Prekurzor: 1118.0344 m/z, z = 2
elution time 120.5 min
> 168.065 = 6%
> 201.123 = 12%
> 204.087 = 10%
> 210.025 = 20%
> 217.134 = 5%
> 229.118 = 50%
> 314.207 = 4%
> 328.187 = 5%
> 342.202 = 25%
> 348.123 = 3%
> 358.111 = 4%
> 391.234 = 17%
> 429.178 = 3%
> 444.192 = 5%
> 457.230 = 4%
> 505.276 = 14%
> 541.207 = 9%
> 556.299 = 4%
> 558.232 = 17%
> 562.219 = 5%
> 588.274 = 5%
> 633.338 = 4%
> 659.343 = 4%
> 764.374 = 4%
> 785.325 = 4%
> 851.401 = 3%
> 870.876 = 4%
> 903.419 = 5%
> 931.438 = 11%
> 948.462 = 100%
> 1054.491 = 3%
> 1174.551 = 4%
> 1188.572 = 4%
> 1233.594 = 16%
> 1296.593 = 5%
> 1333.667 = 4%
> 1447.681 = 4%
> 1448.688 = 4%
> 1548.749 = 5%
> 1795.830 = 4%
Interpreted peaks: {"391.234": "y3 +PFK", "505.276": "y4 +N", "633.338": "y5 +Q", "764.374": "y6 +M", "851.401": "y7 +S", "948.462": "y8 +P", "1233.594": "y11 +N(+0.98)GI", "1447.681": "y13 +DV", "1548.749": "y14 +T", "229.118": "b2 +VE", "342.202": "b3 +I", "556.299": "b5 +VD", "903.419": "b8 +MTD", "931.438": "y8-NH3", "201.123": "a2", "314.207": "a3", "328.187": "internal-IVD", "348.123": "internal-DMT", "444.192": "internal-PSMQ", "457.230": "internal-EIVD", "558.232": "internal-PSMQN", "1448.688": "y13 isotope"}
Candidate peptides:
1. VEIVDMTDVN(+0.98)GIPSMQNPFK	0.95
Molecular formula: C97H155N23O33S2 | Mass error: -2.5 ppm | Intensity explained: 76% | Bonds covered: 13 of 19 | From protein: Complement C5 isoform X1 (c5, A0A1S3PRG9) | Neutral mass: 2234.054 Da

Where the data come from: This sample is of Salmo salar origin. Experimental condition: material: blood plasma. The peptides result from digestion with trypsin. What were the spectra measured on? Q Exactive.